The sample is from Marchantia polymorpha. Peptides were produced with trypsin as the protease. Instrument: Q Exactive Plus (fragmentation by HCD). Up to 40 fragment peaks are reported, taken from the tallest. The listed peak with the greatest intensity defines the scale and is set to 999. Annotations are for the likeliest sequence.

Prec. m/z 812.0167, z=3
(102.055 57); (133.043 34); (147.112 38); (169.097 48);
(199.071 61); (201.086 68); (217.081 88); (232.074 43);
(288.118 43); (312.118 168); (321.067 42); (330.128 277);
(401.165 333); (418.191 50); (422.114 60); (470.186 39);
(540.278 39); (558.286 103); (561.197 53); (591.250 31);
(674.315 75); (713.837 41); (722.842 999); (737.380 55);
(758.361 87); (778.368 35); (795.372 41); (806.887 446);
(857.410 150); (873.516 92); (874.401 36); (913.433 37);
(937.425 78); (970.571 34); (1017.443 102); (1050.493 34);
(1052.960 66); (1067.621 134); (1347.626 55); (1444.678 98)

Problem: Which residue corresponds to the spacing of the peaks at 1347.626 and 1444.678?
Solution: A gap of 97.052 fits proline (P), residue mass 97.053.

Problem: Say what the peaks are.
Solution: 147.112 -> y1 +K, 913.433 -> y8, 1050.493 -> y9 +H, 1347.626 -> y12 +PAE, 674.315 -> y12²⁺, 1444.678 -> y13 +P, 722.842 -> y13²⁺, 758.361 -> y14²⁺ +A, 806.887 -> y15²⁺ +P, 857.410 -> y16²⁺ +T, 937.425 -> y17²⁺ +C[+57.0215], 1017.443 -> y18²⁺ +C[+57.0215], 1052.960 -> y19²⁺ +A, 201.086 -> b2 +[+42.0106]-AS, 330.128 -> b3 +E, 401.165 -> b4 +A, 561.197 -> b5 +C[+57.0215], 713.837 -> y13-H2O²⁺, 312.118 -> b3-H2O, 169.097 -> internal PA, 199.071 -> internal SE-H2O, 217.081 -> internal SE, 232.074 -> internal AC[+57.0215], 288.118 -> internal SEA, 321.067 -> internal C[+57.0215]C[+57.0215], 422.114 -> internal C[+57.0215]C[+57.0215]T, 102.055 -> imm. E, 133.043 -> imm. C(cam)

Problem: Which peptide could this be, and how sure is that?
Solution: [+42.0106]-ASEAC[+57.0215]C[+57.0215]TPAPPAEHHEEGQSVK (prob. 0.99)
Another precursor seems to contribute: KQEATPPPPPPPVAAK/2 at m/z 812.96, with 558.286 -> b5, 873.516 -> y9, 970.571 -> y10, 1067.621 -> y11